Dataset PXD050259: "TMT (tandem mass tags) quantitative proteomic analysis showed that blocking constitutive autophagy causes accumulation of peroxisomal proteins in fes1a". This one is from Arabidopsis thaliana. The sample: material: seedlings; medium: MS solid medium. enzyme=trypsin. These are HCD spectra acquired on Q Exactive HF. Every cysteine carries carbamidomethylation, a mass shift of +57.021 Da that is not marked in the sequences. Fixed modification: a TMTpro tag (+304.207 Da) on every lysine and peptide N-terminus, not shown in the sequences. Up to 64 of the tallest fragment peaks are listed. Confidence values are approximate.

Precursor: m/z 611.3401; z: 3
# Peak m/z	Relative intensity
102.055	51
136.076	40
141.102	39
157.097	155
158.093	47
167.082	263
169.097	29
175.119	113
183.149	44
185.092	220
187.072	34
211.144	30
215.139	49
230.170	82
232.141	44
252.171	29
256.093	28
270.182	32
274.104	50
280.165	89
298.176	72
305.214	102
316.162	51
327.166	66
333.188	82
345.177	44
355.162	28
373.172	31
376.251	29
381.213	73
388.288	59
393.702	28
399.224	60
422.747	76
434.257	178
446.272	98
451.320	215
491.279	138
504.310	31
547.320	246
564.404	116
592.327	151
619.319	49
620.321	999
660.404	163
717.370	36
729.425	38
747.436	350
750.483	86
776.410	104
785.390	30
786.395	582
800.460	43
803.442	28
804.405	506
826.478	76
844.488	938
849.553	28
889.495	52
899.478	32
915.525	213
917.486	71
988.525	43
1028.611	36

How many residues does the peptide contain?
Peptide length = 15 residues.

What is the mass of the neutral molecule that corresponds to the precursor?
By the relation M = (m/z − 1.00728) × 3, M is 1830.998 Da.

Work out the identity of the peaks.
175.119 = y1+; 232.141 = y2+; 333.188 = y3+; 446.272 = y4+; 547.320 = y5+; 660.404 = y6+; 747.436 = y7+; 844.488 = y8+; 422.747 = y8++; 915.525 = y9+; 1028.611 = y10+; 434.257 = b1+; 491.279 = b2+; 620.321 = b3+; 717.370 = b4+; 804.405 = b5+; 917.486 = b6+; 988.525 = b7+; 158.093 = y1-NH3+; 316.162 = y3-NH3+; 729.425 = y7-H2O+; 826.478 = y8-H2O+; 786.395 = b5-H2O+; 899.478 = b6-H2O+; 592.327 = a3+; 776.410 = a5+; 889.495 = a6+; 141.102 = int(AP-CO); 157.097 = int(PS-CO); 167.082 = int(PS-H2O); 169.097 = int(AP); 185.092 = int(PS); 187.072 = int(GE); 215.139 = int(LT); 280.165 = int(PSI-H2O); 298.176 = int(PSI); 399.224 = int(PSLT); 102.055 = imm(E); 305.214 = cleaved tag

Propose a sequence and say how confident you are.
EGEPSIAPSLTLTGR
Match probability: 99%

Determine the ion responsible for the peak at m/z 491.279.
That peak, m/z 491.279, is b2+: the first 2 residues (EG), charge 1+.